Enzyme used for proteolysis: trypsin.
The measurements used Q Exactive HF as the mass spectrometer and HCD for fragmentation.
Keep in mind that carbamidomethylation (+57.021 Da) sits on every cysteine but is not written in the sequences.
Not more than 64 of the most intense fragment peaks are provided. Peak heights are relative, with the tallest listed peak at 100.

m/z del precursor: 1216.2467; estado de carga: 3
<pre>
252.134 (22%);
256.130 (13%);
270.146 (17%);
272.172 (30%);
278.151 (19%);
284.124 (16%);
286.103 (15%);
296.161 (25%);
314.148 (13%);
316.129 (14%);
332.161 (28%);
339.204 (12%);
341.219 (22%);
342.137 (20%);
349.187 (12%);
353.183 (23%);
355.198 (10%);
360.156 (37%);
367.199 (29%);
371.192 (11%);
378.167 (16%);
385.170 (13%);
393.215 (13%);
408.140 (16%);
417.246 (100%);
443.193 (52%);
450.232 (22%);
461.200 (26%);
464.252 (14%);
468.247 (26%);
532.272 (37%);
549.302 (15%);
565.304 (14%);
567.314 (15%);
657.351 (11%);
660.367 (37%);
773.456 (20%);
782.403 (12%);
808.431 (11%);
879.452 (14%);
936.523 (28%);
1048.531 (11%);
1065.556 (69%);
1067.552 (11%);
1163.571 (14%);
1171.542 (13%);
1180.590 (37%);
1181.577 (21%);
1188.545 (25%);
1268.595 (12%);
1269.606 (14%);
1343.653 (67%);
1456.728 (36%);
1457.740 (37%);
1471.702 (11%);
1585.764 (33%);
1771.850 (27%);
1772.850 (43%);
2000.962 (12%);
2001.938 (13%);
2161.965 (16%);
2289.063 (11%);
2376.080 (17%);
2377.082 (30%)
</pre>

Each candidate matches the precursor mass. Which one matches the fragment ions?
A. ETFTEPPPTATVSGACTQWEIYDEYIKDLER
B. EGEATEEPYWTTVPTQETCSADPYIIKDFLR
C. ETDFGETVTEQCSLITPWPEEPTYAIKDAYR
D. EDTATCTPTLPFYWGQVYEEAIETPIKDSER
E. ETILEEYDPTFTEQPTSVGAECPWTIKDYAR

Result: A, ETFTEPPPTATVSGACTQWEIYDEYIKDLER.

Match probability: 99%
Peak identities: 252.134 [internal PTA-H2O], 270.146 [internal PTA], 278.151 [internal PPT-H2O], 296.161 [internal PPT], 316.129 [internal WE], 360.156 [b3-H2O], 367.199 [internal PPTA], 371.192 [internal PTAT], 378.167 [b3], 393.215 [internal PPPT], 408.140 [internal YDE], 417.246 [y3], 461.200 [b4-H2O], 464.252 [internal PPPTA], 468.247 [internal PPTAT], 532.272 [y4], 567.314 [internal PPTATV], 660.367 [y5], 773.456 [y6], 936.523 [y7], 1048.531 [y8-NH3], 1065.556 [y8], 1163.571 [y9-NH3], 1180.590 [y9], 1188.545 [y19++], 1343.653 [y10], 1456.728 [y11], 1457.740 [y11 isotope], 1471.702 [y25++], 1585.764 [y12], 1771.850 [y13], 1772.850 [y13 isotope], 2000.962 [y15], 2289.063 [y18], 2376.080 [y19], 2377.082 [y19 isotope]